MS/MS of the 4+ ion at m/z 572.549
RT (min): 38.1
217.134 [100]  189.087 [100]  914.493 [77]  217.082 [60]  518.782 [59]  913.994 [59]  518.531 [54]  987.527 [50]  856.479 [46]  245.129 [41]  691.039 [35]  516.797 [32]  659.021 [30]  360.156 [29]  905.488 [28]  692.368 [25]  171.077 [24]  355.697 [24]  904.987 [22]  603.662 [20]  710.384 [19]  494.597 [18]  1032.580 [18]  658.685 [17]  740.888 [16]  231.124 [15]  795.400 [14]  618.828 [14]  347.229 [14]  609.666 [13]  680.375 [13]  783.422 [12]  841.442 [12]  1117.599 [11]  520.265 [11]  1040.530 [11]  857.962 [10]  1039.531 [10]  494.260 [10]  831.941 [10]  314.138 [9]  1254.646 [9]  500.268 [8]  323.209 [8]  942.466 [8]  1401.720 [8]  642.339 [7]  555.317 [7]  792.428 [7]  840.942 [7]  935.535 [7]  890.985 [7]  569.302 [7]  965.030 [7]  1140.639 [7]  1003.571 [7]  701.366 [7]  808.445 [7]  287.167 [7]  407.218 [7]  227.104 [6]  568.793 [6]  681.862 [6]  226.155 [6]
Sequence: SEPFS[Formyl]PSLRPEPPKHPESIK
Posterior probability: 40%
Could also be: none
Ion assignments:
189.087: a2
217.082: b2
217.134: internal PF-CO
226.155: internal PK
227.104: internal EP
245.129: internal PF
287.167: y5++
314.138: b3
323.209: internal PPK
347.229: y3
355.697: y6++
360.156: internal PFS[Formyl]
516.797: y9++
518.531: y18++++
518.782: y18++++ 13C
555.317: y5-H2O
609.666: y16+++
658.685: y17+++
659.021: y17+++ 13C
680.375: internal PSLRPE
691.039: y18+++
692.368: y6-H2O
710.384: y6
856.479: y15++
904.987: y16-H2O++
905.488: y16-NH3++
913.994: y16++
914.493: y16++ 13C
935.535: y8
987.527: y17++
1032.580: y9

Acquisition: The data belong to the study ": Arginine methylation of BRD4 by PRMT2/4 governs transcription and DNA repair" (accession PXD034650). Sample origin: Homo sapiens. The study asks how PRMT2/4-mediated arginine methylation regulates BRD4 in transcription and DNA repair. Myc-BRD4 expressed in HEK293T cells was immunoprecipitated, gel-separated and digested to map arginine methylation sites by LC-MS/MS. Protease: trypsin. Note that the data were acquired on Orbitrap Fusion Lumos with HCD fragmentation.